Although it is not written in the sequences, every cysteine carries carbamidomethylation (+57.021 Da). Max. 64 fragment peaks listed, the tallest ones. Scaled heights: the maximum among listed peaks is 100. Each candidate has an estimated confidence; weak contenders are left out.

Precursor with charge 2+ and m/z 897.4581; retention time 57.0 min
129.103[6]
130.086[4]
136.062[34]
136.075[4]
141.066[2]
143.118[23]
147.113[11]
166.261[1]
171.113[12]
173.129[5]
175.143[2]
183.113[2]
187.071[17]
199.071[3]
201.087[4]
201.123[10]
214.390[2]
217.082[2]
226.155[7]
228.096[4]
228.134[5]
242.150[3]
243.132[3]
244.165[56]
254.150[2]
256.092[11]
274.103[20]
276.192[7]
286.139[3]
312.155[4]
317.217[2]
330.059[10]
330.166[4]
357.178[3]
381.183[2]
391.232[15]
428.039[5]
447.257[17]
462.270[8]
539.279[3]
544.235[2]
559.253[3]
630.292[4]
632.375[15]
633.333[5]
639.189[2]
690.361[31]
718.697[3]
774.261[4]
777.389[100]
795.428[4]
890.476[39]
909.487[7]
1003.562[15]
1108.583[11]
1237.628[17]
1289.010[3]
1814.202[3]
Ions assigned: 147.113 y1+ +K, 244.165 y2+ +P, 391.232 y3+ +F, 462.270 y4+ +A, 632.375 y6+ +GI, 795.428 y7+ +Y, 909.487 y8+ +N, 1108.583 y10+ +AQ, 1237.628 y11+ +E, 171.113 b2+ +AV, 228.134 b3+ +G, 357.178 b4+ +E, 129.103 y1-H2O+, 130.086 y1-NH3+, 226.155 y2-H2O+, 539.279 b6-H2O+, 143.118 a2+, 242.150 int(GIA), 256.092 int(GES-H2O), 274.103 int(GES), 286.139 int(VGE), 312.155 int(ESL-H2O), 330.166 int(ESL), 136.075 immonium Y
Proposed sequence: AVGESLEAQNYGIAFPK (confident)
PTMs: none; Error: +1.2 ppm; Bond coverage: 12 of 16; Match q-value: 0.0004; Stretches of unproven order: A1-V2, S5-L6, A8-Q9, G12-I13

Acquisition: Peptides were produced with trypsin as the protease.